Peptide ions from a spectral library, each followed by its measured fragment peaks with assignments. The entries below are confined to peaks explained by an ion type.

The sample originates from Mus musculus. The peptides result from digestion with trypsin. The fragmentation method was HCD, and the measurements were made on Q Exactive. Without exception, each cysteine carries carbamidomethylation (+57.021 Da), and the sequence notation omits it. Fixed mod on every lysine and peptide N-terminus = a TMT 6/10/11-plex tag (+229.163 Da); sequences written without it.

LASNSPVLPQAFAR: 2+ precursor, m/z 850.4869
* 101.071(3%) (imm Q)
* 112.087(3%) (imm R-NH3)
* 120.081(5%) (imm F)
* 158.092(6%) (y1-NH3+)
* 169.133(3%) (int. PV-CO)
* 175.119(31%) (y1+)
* 183.149(7%) (int. LP-CO)
* 197.128(4%) (int. PV)
* 198.124(3%) (int. PQ-CO)
* 211.144(4%) (int. LP)
* 219.113(4%) (int. AF)
* 226.118(20%) (int. PQ)
* 229.129(5%) (y2-NH3+)
* 230.170(100%) (intact tag)
* 246.156(4%) (y2+)
* 297.155(21%) (int. PQA)
* 315.259(34%) (a1+)
* 343.254(46%) (b1+)
* 376.197(4%) (y3-NH3+)
* 386.296(8%) (a2+)
* 393.223(3%) (y3+)
* 414.291(27%) (b2+)
* 444.224(8%) (int. PQAF)
* 447.234(4%) (y4-NH3+)
* 464.262(5%) (y4+)
* 473.328(5%) (a3+)
* 501.322(14%) (b3+)
* 515.261(4%) (int. PQAFA)
* 587.371(5%) (a4+)
* 592.316(3%) (y5+)
* 597.355(3%) (b4-H2O+)
* 615.365(20%) (b4+)
* 672.344(14%) (y6-NH3+)
* 674.402(12%) (a5+)
* 684.387(7%) (b5-H2O+)
* 689.372(29%) (y6+)
* 702.397(26%) (b5+)
* 802.455(7%) (y7+)
* 841.482(5%) (parent-H2O++)
* 841.973(8%) (parent-NH3++)
* 870.524(9%) (a7+)
* 898.518(29%) (b7+)
* 981.547(3%) (y9-NH3+)
* 983.605(6%) (a8+)
* 998.577(32%) (y9+)
* 1011.603(24%) (b8+)
* 1085.609(15%) (y10+)
* 1182.629(4%) (y11-NH3+)
* 1199.653(11%) (y11+)
* 1286.683(23%) (y12+)
* 1357.721(38%) (y13+)
How sure: near certain, 99%

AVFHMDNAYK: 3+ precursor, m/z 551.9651
* 104.053(9%) (imm M)
* 110.071(100%) (imm H)
* 120.081(7%) (imm F)
* 136.075(5%) (imm Y)
* 230.077(2%) (int. DN)
* 230.170(21%) (intact tag)
* 247.074(2%) (int. MD)
* 257.139(1%) (int. FH-CO)
* 269.106(2%) (int. HM)
* 273.212(3%) (a1+)
* 285.134(2%) (int. FH)
* 301.114(1%) (int. DNA)
* 301.207(11%) (b1+)
* 342.705(18%) (b4++)
* 361.117(2%) (int. MDN)
* 372.280(5%) (a2+)
* 376.275(23%) (y1+)
* 384.133(2%) (int. HMD)
* 400.275(32%) (b2+)
* 408.224(2%) (b5++)
* 465.738(11%) (b6++)
* 514.247(2%) (b7-NH3++)
* 519.349(8%) (a3+)
* 522.760(5%) (b7++)
* 539.338(17%) (y2+)
* 547.343(62%) (b3+)
* 558.278(2%) (b8++)
* 610.375(8%) (y3+)
* 656.407(5%) (a4+)
* 684.402(7%) (b4+)
* 707.392(2%) (y4-NH3+)
* 724.418(8%) (y4+)
* 822.417(2%) (y5-NH3+)
* 839.444(8%) (y5+)
* 970.484(3%) (y6+)
How sure: near certain, 99%

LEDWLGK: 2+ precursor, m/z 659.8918
* 102.055(2%) (imm E)
* 159.091(6%) (imm W)
* 230.170(100%) (intact tag)
* 315.259(15%) (a1+)
* 343.254(17%) (b1+)
* 376.275(25%) (y1+)
* 431.156(2%) (int. EDW)
* 433.296(38%) (y2+)
* 444.301(6%) (a2+)
* 472.296(14%) (b2+)
* 546.380(16%) (y3+)
* 587.323(65%) (b3+)
* 650.883(2%) (parent-H2O++)
* 732.459(31%) (y4+)
* 745.406(6%) (a4+)
* 773.402(17%) (b4+)
* 847.486(9%) (y5+)
* 858.492(4%) (a5+)
* 886.485(11%) (b5+)
* 943.506(4%) (b6+)
* 958.517(3%) (y6-H2O+)
* 976.529(10%) (y6+)
How sure: near certain, 99%

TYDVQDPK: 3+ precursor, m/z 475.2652
* 101.071(14%) (imm Q)
* 136.075(6%) (imm Y)
* 185.092(3%) (int. DP-CO)
* 213.087(1%) (int. DP)
* 216.097(1%) (int. QD-CO)
* 230.170(27%) (intact tag)
* 237.168(24%) (y2++)
* 244.093(5%) (int. QD)
* 303.223(2%) (a1+)
* 331.217(10%) (b1+)
* 376.275(38%) (y1+)
* 466.285(2%) (a2+)
* 473.328(71%) (y2+)
* 494.280(11%) (b2+)
* 588.355(4%) (y3+)
* 609.307(100%) (b3+)
* 680.381(3%) (a4+)
* 699.387(2%) (y4-NH3+)
* 708.376(10%) (b4+)
* 836.431(2%) (b5+)
* 951.464(2%) (b6+)
How sure: near certain, 99%

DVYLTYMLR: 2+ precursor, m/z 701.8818
* 104.053(21%) (imm M)
* 112.087(8%) (imm R-NH3)
* 136.075(83%) (imm Y)
* 157.108(4%) (y1-H2O+)
* 158.092(13%) (y1-NH3+)
* 175.119(87%) (y1+)
* 230.170(100%) (intact tag)
* 237.122(5%) (int. TY-CO)
* 245.131(7%) (int. ML)
* 263.138(9%) (int. VY)
* 265.118(6%) (int. TY)
* 271.176(18%) (y2-NH3+)
* 288.203(10%) (y2+)
* 345.197(50%) (b1+)
* 360.190(7%) (int. YLT-H2O)
* 378.200(4%) (int. YLT)
* 402.213(7%) (y3-NH3+)
* 416.270(12%) (a2+)
* 444.265(22%) (b2+)
* 477.269(4%) (int. VYLT)
* 579.329(6%) (a3+)
* 582.306(10%) (y4+)
* 607.326(34%) (b3+)
* 683.353(7%) (y5+)
* 692.414(5%) (a4+)
* 720.413(25%) (b4+)
* 796.438(8%) (y6+)
* 803.449(30%) (b5-H2O+)
* 821.459(35%) (b5+)
* 956.534(6%) (a6+)
* 959.502(14%) (y7+)
* 966.512(14%) (b6-H2O+)
* 984.522(17%) (b6+)
* 1058.568(32%) (y8+)
How sure: near certain, 99%